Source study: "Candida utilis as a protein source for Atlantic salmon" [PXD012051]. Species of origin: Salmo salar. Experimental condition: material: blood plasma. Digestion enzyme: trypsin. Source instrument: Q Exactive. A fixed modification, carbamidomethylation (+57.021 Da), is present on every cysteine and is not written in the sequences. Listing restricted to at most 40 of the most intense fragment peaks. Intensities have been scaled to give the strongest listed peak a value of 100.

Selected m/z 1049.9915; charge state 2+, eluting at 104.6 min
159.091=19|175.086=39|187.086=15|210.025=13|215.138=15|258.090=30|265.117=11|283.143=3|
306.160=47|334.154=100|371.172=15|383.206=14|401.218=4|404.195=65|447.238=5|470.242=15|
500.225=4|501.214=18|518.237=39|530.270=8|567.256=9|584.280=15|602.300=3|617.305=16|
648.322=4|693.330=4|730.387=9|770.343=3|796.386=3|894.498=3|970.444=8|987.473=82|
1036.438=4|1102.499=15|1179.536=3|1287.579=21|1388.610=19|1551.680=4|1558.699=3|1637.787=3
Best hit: FWLTYTGQDPCLVNPCK 99%
Modifications: only the fixed ones
Chemical formula: C95H139N23O27S2
Error: +1.5 ppm
Bonds covered: 10 of 16
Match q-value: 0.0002
From protein: Coagulation factor VIIi (f7i, A0ABM3D8P3)
Protein's organism: Salmo salar
Neutral mass: 2097.968 Da
Order taken from the database: F1-W2, Y5-T6, G7-Q8, P10-C11, P15-K17
Peak annotations:
159.091=19 = immonium W|175.086=39 = none|187.086=15 = none|210.025=13 = none|215.138=15 = LT internal|258.090=30 = PC internal|265.117=11 = TY internal|283.143=3 = none|
306.160=47 = a2|334.154=100 = b2|371.172=15 = PCL internal|383.206=14 = WLT-H2O internal|401.218=4 = WLT internal|404.195=65 = y3|447.238=5 = b3|470.242=15 = PCLV internal|
500.225=4 = y4-H2O|501.214=18 = y4-NH3|518.237=39 = y4|530.270=8 = b4-H2O|567.256=9 = none|584.280=15 = none|602.300=3 = none|617.305=16 = y5|
648.322=4 = none|693.330=4 = b5-H2O|730.387=9 = y6|770.343=3 = none|796.386=3 = none|894.498=3 = none|970.444=8 = y8-NH3|987.473=82 = y8|
1036.438=4 = none|1102.499=15 = y9|1179.536=3 = none|1287.579=21 = y11|1388.610=19 = none|1551.680=4 = y13|1558.699=3 = none|1637.787=3 = none